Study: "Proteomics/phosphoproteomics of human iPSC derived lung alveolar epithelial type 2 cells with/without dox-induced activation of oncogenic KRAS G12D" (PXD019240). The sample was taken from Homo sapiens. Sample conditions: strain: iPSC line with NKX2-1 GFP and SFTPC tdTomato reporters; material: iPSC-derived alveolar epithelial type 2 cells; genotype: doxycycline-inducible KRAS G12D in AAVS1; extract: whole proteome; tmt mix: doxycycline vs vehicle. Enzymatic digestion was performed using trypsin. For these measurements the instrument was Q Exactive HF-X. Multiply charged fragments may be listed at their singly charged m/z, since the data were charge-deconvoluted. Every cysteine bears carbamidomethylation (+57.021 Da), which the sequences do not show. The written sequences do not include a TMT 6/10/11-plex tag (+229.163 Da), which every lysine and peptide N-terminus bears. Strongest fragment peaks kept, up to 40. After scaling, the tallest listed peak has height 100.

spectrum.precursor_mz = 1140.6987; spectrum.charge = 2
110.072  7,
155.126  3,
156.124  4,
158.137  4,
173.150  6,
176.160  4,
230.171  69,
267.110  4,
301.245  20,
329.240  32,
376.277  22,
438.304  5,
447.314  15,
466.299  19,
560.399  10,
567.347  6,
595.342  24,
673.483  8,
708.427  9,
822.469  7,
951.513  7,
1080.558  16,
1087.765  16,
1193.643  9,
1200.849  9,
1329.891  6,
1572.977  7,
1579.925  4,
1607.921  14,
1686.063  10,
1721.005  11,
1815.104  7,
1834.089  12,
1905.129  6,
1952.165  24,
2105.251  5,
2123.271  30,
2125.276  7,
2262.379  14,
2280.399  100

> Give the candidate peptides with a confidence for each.
1. VHELNEEIGKLLAK: 0.99

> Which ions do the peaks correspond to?
* 2280.399 = prec
* 230.171 = tag ion
* 329.240 = b1
* 1952.165 = y13
* 595.342 = b3
* 376.277 = y1
* 301.245 = a1
* 466.299 = b2
* 1087.765 = y6
* 1080.558 = b7
* 447.314 = y2
* 1607.921 = b10
* 1834.089 = b12
* 1721.005 = b11
* 1686.063 = y11
* 560.399 = y3
* 708.427 = b4
* 1193.643 = b8
* 1200.849 = y7
* 673.483 = y4
* 822.469 = b5
* 110.072 = immonium H
* 1815.104 = y12
* 1572.977 = y10
* 951.513 = b6
* 1905.129 = b13
* 1329.891 = y8
* 567.347 = a3
* 438.304 = a2
* 267.110 = internal HE
* 1579.925 = a10

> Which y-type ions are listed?
y1, y2, y3, y4, y6, y7, y8, y10, y11, y12 and y13.

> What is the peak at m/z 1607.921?
The peak at m/z 1607.921 is the ion b10, which here means the first 10 residues (VHELNEEIGK), charge 1+.